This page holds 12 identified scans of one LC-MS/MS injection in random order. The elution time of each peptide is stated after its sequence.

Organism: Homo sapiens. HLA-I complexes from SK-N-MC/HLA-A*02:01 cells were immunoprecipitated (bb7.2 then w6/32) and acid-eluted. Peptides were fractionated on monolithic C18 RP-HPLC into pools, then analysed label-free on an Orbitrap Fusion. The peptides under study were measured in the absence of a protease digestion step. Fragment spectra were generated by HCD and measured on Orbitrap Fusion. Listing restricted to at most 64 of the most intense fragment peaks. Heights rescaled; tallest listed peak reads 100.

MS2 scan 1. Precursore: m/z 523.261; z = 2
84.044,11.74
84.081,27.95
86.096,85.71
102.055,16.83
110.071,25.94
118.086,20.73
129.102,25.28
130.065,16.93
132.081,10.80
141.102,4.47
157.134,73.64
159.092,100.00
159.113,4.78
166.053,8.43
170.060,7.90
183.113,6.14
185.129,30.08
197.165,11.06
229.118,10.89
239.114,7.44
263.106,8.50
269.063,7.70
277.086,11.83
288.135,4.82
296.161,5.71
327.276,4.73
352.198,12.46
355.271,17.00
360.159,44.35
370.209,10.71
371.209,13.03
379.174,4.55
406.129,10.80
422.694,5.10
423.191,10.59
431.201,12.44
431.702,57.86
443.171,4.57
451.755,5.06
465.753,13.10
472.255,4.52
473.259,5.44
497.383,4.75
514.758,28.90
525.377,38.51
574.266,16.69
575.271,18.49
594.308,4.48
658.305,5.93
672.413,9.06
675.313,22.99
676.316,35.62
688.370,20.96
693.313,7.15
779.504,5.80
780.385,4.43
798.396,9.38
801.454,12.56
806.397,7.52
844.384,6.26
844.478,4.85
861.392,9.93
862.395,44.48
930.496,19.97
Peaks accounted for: [(370.209, "y3"), (574.266, "y5"), (675.313, "y6"), (861.392, "y7"), (431.201, "y7++"), (185.129, "b2"), (371.209, "b3"), (472.255, "b4"), (676.316, "b6"), (352.198, "y3-H2O"), (658.305, "b6-H2O"), (157.134, "a2"), (239.114, "int HT"), (288.135, "int WT"), (443.171, "int TGM[Oxidation]H"), (86.096, "imm(L/I)"), (110.071, "imm(H)"), (159.092, "imm(W)")]
Peptide call: ALWTGM[Oxidation]HTI (99%)
Eluted at 57.9 min

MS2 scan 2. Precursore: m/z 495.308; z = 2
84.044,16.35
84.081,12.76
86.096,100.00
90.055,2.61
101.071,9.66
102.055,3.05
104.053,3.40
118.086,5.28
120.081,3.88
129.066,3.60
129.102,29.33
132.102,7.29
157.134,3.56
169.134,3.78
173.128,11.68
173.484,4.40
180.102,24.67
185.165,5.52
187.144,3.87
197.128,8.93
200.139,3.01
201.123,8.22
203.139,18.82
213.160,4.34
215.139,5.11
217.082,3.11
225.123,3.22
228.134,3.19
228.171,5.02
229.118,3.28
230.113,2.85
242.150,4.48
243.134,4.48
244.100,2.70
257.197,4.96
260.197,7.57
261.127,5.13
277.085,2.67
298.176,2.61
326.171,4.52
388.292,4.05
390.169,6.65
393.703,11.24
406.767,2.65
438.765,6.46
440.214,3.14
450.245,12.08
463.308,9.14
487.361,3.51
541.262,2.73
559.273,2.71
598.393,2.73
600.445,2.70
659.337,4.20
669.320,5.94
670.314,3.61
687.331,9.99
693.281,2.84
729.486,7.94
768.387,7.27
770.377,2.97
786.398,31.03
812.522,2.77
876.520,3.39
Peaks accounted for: [(132.102, "y1"), (260.197, "y2"), (388.292, "y3"), (487.361, "y4"), (600.445, "y5"), (729.486, "y6"), (876.520, "y7"), (438.765, "y7++"), (261.127, "b2"), (390.169, "b3"), (812.522, "y7-CH4SO"), (406.767, "y7-CH4SO++"), (197.128, "b2-CH4SO"), (326.171, "b3-CH4SO"), (463.308, "parent-CH4SO++"), (84.044, "imm(E-H2O)"), (84.081, "imm(K-NH3)"), (86.096, "imm(L/I)"), (102.055, "imm(E)"), (104.053, "imm(M)")]
Peptide call: LM[Oxidation]EIVKKL (99%)
Eluted at 59.0 min

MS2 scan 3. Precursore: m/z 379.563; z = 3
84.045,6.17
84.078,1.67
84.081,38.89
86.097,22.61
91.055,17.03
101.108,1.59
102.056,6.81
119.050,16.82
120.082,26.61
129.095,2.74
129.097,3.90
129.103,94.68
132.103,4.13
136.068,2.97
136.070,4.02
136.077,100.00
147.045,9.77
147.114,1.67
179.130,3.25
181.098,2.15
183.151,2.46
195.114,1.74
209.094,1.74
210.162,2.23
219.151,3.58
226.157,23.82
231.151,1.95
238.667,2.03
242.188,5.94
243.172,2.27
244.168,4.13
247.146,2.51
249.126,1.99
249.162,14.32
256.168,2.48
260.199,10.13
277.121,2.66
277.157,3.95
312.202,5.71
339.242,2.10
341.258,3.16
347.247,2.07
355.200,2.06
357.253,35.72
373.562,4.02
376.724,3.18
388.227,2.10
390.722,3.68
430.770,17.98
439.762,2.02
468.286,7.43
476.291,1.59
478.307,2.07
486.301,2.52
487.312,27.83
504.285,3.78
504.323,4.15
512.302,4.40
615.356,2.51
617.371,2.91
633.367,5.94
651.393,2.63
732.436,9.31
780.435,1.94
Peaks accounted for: [(132.103, "y1"), (260.199, "y2"), (357.253, "y3"), (179.130, "y3++"), (486.301, "y4"), (633.367, "y5"), (732.436, "y6"), (430.770, "y7++"), (487.312, "y8++"), (277.157, "b2"), (504.323, "b4"), (651.393, "b5"), (780.435, "b6"), (390.722, "b6++"), (242.188, "y2-H2O"), (243.172, "y2-NH3"), (339.242, "y3-H2O"), (468.286, "y4-H2O"), (615.356, "y5-H2O"), (478.307, "y8-H2O++"), (388.227, "b3-NH3"), (249.162, "a2"), (373.562, "parent-H2O+++"), (219.151, "int VF-CO"), (226.157, "int PK"), (247.146, "int VF"), (249.126, "int FE-CO"), (277.121, "int FE"), (341.258, "int LKV"), (355.200, "int EPK"), (504.285, "int KVFE"), (84.045, "imm(E-H2O)"), (84.081, "imm(K-NH3)"), (86.097, "imm(L/I)"), (101.108, "imm(K)"), (102.056, "imm(E)"), (120.082, "imm(F)"), (136.077, "imm(Y)")]
Peptide call: YLKVFEPKL (99%)
Eluted at 62.3 min

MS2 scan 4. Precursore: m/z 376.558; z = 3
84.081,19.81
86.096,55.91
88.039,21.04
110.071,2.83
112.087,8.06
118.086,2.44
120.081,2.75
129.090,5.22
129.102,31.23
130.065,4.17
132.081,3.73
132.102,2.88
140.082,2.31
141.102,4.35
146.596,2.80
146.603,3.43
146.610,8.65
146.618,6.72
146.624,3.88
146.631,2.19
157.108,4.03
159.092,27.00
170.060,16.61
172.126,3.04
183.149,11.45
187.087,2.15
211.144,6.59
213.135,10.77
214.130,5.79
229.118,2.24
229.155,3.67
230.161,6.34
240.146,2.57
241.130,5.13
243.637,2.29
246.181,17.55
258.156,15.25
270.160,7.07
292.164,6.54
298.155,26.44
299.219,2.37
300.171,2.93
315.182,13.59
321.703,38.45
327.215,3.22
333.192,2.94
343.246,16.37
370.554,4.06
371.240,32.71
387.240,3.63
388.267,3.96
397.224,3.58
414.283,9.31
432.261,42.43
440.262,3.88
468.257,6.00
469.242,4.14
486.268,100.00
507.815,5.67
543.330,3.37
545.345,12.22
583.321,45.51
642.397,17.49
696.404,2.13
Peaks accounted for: [(118.086, "y1"), (246.181, "y2"), (432.261, "y3"), (545.345, "y4"), (642.397, "y5"), (321.703, "y5++"), (258.156, "b2"), (371.240, "b3"), (486.268, "b4"), (243.637, "b4++"), (583.321, "b5"), (292.164, "b5++"), (696.404, "b6"), (229.155, "y2-NH3"), (240.146, "b2-H2O"), (241.130, "b2-NH3"), (468.257, "b4-H2O"), (469.242, "b4-NH3"), (230.161, "a2"), (343.246, "a3"), (370.554, "parent-H2O+++"), (183.149, "int PL-CO"), (211.144, "int PL"), (229.118, "int LD"), (300.171, "int LW"), (315.182, "int WK"), (397.224, "int PLW"), (84.081, "imm(K-NH3)"), (86.096, "imm(L/I)"), (88.039, "imm(D)"), (112.087, "imm(R-NH3)"), (159.092, "imm(W)")]
Peptide call: RTLDPLWKV (99%)
Eluted at 62.7 min

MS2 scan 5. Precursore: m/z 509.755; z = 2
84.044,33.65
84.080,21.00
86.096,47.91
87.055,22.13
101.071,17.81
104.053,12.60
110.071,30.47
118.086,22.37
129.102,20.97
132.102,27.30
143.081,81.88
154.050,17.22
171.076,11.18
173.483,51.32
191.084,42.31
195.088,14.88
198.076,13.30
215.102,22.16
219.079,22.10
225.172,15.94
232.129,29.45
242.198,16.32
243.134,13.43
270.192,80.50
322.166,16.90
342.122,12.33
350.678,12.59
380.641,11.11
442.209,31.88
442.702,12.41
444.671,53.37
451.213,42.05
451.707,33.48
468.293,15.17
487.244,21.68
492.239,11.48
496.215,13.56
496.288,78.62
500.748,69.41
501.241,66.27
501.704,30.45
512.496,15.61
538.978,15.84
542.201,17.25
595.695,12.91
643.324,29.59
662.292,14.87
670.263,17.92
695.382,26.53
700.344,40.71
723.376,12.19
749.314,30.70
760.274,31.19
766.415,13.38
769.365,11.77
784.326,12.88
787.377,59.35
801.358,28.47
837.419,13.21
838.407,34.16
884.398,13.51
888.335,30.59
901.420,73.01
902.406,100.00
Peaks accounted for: [(118.086, "y1"), (232.129, "y2"), (749.314, "y7"), (270.192, "b2"), (496.288, "b4"), (643.324, "b5"), (322.166, "b5++"), (700.344, "b6"), (350.678, "b6++"), (787.377, "b7"), (901.420, "b8"), (451.213, "b8++"), (215.102, "y2-NH3"), (723.376, "b7-CH4SO"), (769.365, "b7-H2O"), (837.419, "b8-CH4SO"), (884.398, "b8-NH3"), (442.209, "b8-H2O++"), (442.702, "b8-NH3++"), (242.198, "a2"), (468.293, "a4"), (500.748, "parent-H2O++"), (501.241, "parent-NH3++"), (84.044, "imm(E-H2O)"), (86.096, "imm(L/I)"), (87.055, "imm(N)"), (104.053, "imm(M)")]
Peptide call: RLPEM[Oxidation]GSNV (99%)
Eluted at 29.0 min

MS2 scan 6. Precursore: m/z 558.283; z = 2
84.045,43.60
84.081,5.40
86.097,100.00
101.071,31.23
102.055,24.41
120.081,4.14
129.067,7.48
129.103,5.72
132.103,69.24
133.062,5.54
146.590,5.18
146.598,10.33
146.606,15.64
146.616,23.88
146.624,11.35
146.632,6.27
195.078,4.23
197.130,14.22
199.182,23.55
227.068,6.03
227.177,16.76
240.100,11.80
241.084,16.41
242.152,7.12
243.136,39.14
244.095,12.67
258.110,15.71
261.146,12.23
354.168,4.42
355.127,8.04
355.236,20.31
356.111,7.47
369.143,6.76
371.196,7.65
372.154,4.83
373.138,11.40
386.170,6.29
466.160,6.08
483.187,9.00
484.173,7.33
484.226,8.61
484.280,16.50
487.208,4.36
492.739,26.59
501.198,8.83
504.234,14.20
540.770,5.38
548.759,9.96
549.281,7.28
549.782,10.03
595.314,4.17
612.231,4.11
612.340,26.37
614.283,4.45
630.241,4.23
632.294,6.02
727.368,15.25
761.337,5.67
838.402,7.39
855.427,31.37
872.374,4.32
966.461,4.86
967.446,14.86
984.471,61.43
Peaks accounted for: [(132.103, "y1"), (261.146, "y2"), (504.234, "y4"), (632.294, "y5"), (761.337, "y6"), (227.177, "b2"), (355.236, "b3"), (484.280, "b4"), (612.340, "b5"), (727.368, "b6"), (855.427, "b7"), (984.471, "b8"), (243.136, "y2-H2O"), (371.196, "y3-H2O"), (487.208, "y4-NH3"), (614.283, "y5-H2O"), (872.374, "y7-NH3"), (595.314, "b5-NH3"), (838.402, "b7-NH3"), (966.461, "b8-H2O"), (967.446, "b8-NH3"), (199.182, "a2"), (549.281, "parent-H2O++"), (240.100, "int QE-H2O"), (242.152, "int LQ"), (244.095, "int QD"), (258.110, "int QE"), (355.127, "int EQD-H2O"), (372.154, "int QDQ"), (373.138, "int EQD"), (386.170, "int QEQ"), (501.198, "int QEQD"), (84.045, "imm(E-H2O)"), (86.097, "imm(L/I)"), (101.071, "imm(Q)"), (102.055, "imm(E)")]
Peptide call: LLQEQDQEL (99%)
Eluted at 57.0 min

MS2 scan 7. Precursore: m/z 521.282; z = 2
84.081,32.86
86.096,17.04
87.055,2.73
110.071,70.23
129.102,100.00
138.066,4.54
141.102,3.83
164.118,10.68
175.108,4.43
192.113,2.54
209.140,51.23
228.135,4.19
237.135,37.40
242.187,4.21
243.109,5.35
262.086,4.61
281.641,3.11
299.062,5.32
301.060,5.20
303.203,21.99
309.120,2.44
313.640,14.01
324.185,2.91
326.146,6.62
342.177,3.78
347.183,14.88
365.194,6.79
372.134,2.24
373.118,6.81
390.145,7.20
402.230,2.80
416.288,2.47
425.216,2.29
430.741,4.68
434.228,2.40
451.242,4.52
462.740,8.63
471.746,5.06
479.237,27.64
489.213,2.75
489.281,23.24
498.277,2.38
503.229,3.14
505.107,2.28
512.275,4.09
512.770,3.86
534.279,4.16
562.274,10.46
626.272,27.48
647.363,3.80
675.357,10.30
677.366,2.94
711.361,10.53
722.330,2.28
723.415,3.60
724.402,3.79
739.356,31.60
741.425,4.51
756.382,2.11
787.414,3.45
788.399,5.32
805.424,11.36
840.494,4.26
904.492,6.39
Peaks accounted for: [(175.108, "y2"), (303.203, "y3"), (416.288, "y4"), (677.366, "y6"), (805.424, "y7"), (904.492, "y8"), (237.135, "b2"), (365.194, "b3"), (479.237, "b4"), (626.272, "b5"), (313.640, "b5++"), (739.356, "b6"), (434.228, "b7++"), (462.740, "b8++"), (741.425, "y7-CH4SO"), (788.399, "y7-NH3"), (840.494, "y8-CH4SO"), (347.183, "b3-H2O"), (562.274, "b5-CH4SO"), (675.357, "b6-CH4SO"), (722.330, "b6-NH3"), (209.140, "a2"), (451.242, "a4"), (711.361, "a6"), (489.281, "parent-CH4SO++"), (512.275, "parent-H2O++"), (512.770, "parent-NH3++"), (228.135, "int VQ"), (242.187, "int IK"), (243.109, "int QN"), (262.086, "int NM[Oxidation]"), (342.177, "int VQN"), (390.145, "int QNM[Oxidation]"), (489.213, "int VQNM[Oxidation]"), (503.229, "int QNM[Oxidation]I"), (84.081, "imm(K-NH3)"), (86.096, "imm(L/I)"), (87.055, "imm(N)"), (110.071, "imm(H)")]
Peptide call: HVQNM[Oxidation]IKGV (99%)
Eluted at 25.4 min

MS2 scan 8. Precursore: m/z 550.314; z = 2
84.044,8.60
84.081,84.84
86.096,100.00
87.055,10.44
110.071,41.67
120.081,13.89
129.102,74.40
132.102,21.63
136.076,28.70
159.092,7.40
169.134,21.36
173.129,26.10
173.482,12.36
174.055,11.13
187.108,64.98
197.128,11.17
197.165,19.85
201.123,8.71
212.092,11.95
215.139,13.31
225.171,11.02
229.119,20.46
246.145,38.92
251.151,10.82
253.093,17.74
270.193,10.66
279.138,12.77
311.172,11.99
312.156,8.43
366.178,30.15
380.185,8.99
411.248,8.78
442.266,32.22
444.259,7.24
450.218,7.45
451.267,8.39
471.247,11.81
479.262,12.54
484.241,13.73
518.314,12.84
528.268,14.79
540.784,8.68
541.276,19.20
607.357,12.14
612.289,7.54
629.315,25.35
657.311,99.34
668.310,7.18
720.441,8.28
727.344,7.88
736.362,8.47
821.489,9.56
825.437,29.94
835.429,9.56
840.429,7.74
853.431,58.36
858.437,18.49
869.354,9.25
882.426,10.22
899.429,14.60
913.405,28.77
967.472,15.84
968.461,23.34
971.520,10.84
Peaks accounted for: [(132.102, "y1"), (279.138, "y2"), (380.185, "y3"), (858.437, "y7"), (971.520, "y8"), (607.357, "b5"), (720.441, "b6"), (821.489, "b7"), (411.248, "b7++"), (215.139, "y2-CH4SO"), (727.344, "y6-H2O"), (840.429, "y7-H2O"), (518.314, "parent-CH4SO++"), (84.081, "imm(K-NH3)"), (86.096, "imm(L/I)"), (110.071, "imm(H)")]
Peptide call: KILDHLTM[Oxidation]I (99%)
Eluted at 62.5 min

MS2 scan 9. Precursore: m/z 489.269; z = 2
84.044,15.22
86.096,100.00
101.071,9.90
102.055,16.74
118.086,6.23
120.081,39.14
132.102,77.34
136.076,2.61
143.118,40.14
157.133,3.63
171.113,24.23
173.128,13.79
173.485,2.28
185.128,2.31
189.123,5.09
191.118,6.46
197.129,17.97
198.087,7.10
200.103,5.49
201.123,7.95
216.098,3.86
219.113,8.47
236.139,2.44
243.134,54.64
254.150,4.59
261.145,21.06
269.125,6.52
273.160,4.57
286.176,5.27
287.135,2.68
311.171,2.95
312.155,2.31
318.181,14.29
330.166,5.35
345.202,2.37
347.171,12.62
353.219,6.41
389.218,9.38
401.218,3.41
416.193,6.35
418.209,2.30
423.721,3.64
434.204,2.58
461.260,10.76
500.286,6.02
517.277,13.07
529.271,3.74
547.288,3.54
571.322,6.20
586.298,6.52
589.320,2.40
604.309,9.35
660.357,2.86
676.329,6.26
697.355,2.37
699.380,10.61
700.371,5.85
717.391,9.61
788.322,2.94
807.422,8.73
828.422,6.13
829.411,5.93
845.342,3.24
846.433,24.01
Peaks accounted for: [(132.102, "y1"), (261.145, "y2"), (461.260, "y4"), (589.320, "y5"), (660.357, "y6"), (807.422, "y7"), (171.113, "b2"), (318.181, "b3"), (389.218, "b4"), (517.277, "b5"), (604.309, "b6"), (717.391, "b7"), (846.433, "b8"), (243.134, "y2-H2O"), (586.298, "b6-H2O"), (699.380, "b7-H2O"), (700.371, "b7-NH3"), (828.422, "b8-H2O"), (829.411, "b8-NH3"), (143.118, "a2"), (173.128, "int SI-CO"), (191.118, "int FA-CO"), (198.087, "int QS-H2O"), (200.103, "int AQ"), (201.123, "int SI"), (216.098, "int QS"), (219.113, "int FA"), (269.125, "int AQS-H2O"), (287.135, "int AQS"), (312.155, "int SIE-H2O"), (330.166, "int SIE"), (347.171, "int FAQ"), (434.204, "int FAQS"), (84.044, "imm(E-H2O)"), (86.096, "imm(L/I)"), (101.071, "imm(Q)"), (102.055, "imm(E)"), (120.081, "imm(F)")]
Peptide call: AVFAQSIEL (99%)
Eluted at 86.5 min

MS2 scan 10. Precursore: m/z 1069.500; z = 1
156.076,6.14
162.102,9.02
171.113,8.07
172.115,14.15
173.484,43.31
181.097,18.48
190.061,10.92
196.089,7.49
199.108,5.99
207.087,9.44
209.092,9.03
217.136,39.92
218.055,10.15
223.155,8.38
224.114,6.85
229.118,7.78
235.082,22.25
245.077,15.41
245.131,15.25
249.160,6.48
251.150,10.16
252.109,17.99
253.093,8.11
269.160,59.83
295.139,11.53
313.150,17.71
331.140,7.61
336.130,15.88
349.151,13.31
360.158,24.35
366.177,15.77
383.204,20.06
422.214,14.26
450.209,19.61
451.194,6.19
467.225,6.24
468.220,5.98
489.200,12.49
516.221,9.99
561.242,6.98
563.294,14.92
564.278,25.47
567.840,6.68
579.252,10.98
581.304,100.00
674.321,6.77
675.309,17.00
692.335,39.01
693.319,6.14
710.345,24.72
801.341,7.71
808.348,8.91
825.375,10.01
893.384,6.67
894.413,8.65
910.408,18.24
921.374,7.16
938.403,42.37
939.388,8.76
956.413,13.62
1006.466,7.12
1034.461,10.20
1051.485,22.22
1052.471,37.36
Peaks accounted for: [(269.160, "y2"), (383.204, "y3"), (581.304, "y5"), (710.345, "y6"), (825.375, "y7"), (245.131, "b2"), (360.158, "b3"), (489.200, "b4"), (801.341, "b7"), (938.403, "b8"), (251.150, "y2-H2O"), (467.225, "y4-NH3"), (563.294, "y5-H2O"), (564.278, "y5-NH3"), (692.335, "y6-H2O"), (693.319, "y6-NH3"), (808.348, "y7-NH3"), (921.374, "b8-NH3"), (217.136, "a2"), (910.408, "a8"), (1051.485, "parent-H2O"), (1052.471, "parent-NH3"), (171.113, "int PT-CO"), (181.097, "int PT-H2O"), (199.108, "int PT"), (224.114, "int NH-CO"), (229.118, "int LD"), (245.077, "int DE"), (252.109, "int NH"), (295.139, "int PTN-H2O"), (313.150, "int PTN"), (450.209, "int PTNH")]
Peptide call: MLDEPTNHL (98%)
Eluted at 47.3 min

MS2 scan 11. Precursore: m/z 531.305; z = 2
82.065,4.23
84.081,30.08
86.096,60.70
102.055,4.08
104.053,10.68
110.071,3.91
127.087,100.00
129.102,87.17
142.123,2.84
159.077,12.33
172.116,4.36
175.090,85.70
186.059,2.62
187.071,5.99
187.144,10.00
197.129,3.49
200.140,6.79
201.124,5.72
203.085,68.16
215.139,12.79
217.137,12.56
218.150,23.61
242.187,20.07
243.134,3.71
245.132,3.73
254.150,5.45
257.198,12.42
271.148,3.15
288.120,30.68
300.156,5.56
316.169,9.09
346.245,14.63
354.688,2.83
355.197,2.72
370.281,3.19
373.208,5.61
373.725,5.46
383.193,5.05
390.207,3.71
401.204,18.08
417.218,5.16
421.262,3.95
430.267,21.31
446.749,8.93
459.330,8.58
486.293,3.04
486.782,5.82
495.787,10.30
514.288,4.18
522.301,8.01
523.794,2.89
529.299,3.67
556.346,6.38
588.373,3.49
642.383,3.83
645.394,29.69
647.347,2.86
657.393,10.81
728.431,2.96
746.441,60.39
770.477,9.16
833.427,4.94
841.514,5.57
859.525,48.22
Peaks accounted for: [(218.150, "y2"), (346.245, "y3"), (459.330, "y4"), (588.373, "y5"), (645.394, "y6"), (746.441, "y7"), (373.725, "y7++"), (859.525, "y8"), (430.267, "y8++"), (495.787, "y9++"), (203.085, "b2"), (316.169, "b3"), (417.218, "b4"), (486.782, "b9++"), (200.140, "y2-H2O"), (201.124, "y2-NH3"), (728.431, "y7-H2O"), (841.514, "y8-H2O"), (421.262, "y8-H2O++"), (175.090, "a2"), (522.301, "parent-H2O++"), (159.077, "int TG"), (187.071, "int GE"), (187.144, "int LT-CO"), (197.129, "int LT-H2O"), (215.139, "int LT"), (217.137, "int ML-CO"), (242.187, "int LK"), (243.134, "int EL"), (245.132, "int ML"), (257.198, "int KK"), (288.120, "int TGE"), (300.156, "int GEL"), (370.281, "int LKK"), (401.204, "int LTGE"), (84.081, "imm(K-NH3)"), (86.096, "imm(L/I)"), (102.055, "imm(E)"), (104.053, "imm(M)")]
Peptide call: AMLTGELKKA (99%)
Eluted at 35.6 min

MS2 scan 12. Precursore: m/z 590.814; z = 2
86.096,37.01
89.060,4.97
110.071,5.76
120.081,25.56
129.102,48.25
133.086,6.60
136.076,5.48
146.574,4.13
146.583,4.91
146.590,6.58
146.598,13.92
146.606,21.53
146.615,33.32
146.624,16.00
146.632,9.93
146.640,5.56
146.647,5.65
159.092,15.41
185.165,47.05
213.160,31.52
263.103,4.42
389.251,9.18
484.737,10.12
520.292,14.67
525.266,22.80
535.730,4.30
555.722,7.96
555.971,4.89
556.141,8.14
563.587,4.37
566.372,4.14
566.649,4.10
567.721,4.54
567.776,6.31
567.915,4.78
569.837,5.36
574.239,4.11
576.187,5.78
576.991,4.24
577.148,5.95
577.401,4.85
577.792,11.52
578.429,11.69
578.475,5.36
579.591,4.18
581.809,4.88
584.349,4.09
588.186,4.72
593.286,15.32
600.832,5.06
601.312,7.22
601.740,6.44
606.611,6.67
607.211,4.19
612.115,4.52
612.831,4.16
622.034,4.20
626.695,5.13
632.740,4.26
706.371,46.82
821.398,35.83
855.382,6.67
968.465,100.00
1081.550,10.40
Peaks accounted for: [(389.251, "y3"), (520.292, "y4"), (706.371, "y5"), (821.398, "y6"), (968.465, "y7"), (484.737, "y7++"), (1081.550, "y8"), (213.160, "b2"), (525.266, "b8++"), (185.165, "a2"), (581.809, "parent-H2O++"), (263.103, "int FD"), (86.096, "imm(L/I)"), (120.081, "imm(F)"), (159.092, "imm(W)")]
Peptide call: VLFDWMTRI (99%)
Eluted at 102.0 min